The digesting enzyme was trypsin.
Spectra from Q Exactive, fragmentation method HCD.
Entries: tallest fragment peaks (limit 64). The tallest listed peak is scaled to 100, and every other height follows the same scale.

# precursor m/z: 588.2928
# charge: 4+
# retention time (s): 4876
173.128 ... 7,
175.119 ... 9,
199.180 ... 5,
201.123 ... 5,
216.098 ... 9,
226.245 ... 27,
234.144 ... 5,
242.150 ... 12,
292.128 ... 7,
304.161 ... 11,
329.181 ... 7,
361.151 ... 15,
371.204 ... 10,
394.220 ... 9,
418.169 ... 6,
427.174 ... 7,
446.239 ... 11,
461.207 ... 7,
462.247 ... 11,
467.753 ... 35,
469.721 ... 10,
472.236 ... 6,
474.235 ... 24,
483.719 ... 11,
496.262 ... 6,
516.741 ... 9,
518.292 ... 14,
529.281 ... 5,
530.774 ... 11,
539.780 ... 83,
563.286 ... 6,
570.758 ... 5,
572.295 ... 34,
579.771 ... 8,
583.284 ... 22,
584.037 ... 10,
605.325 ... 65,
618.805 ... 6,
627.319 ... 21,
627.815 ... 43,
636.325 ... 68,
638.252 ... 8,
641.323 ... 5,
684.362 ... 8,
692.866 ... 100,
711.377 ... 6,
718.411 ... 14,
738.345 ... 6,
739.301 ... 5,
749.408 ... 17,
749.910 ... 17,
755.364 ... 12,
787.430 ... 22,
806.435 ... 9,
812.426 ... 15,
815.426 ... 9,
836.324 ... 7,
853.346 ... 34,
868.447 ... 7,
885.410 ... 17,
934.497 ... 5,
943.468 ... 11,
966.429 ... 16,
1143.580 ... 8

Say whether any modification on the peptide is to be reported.
Yes. The peptide carries the following: phosphorylation on S3.

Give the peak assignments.
m/z 234.144: y2 +SK
m/z 371.204: y3 +H
m/z 583.284: y5 +PD
m/z 711.377: y6 +K
m/z 812.426: y7 +T
m/z 943.468: y8 +M
m/z 472.236: y8(2+)
m/z 1143.580: y10 +SL
m/z 572.295: y10(2+)
m/z 636.325: y11(2+) +Q
m/z 692.866: y12(2+) +L
m/z 462.247: y12(3+)
m/z 749.408: y13(2+) +I
m/z 806.435: y14(2+) +N
m/z 638.252: b5
m/z 739.301: b6 +T
m/z 853.346: b7 +N
m/z 427.174: b7(2+)
m/z 966.429: b8 +I
m/z 483.719: b8(2+)
m/z 563.286: y10-H2O(2+)
m/z 627.319: y11-H2O(2+)
m/z 627.815: y11-NH3(2+)
m/z 641.323: b6-H3PO4
m/z 361.151: b6-H2O(2+)
m/z 755.364: b7-H3PO4
m/z 836.324: b7-NH3
m/z 418.169: b7-H2O(2+)
m/z 868.447: b8-H3PO4
m/z 584.037: p-NH3(4+)
m/z 173.128: int(SL-CO)
m/z 201.123: int(SL)
m/z 216.098: int(TN)
m/z 242.150: int(LQ)
m/z 329.181: int(TNI)
m/z 749.910: y13(2+)+i

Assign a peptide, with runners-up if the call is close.
#1 NKS[Phospho]VETNILQSLMTKPDHSK | 99%

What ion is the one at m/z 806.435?
m/z 806.435 is assigned as y14(2+), that is, the last 14 residues (NILQSLMTKPDHSK), charge 2+.

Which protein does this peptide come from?
Uncharacterized protein (A0MDW2), residues 56 to 75 (other genes whose proteins hold it: 2).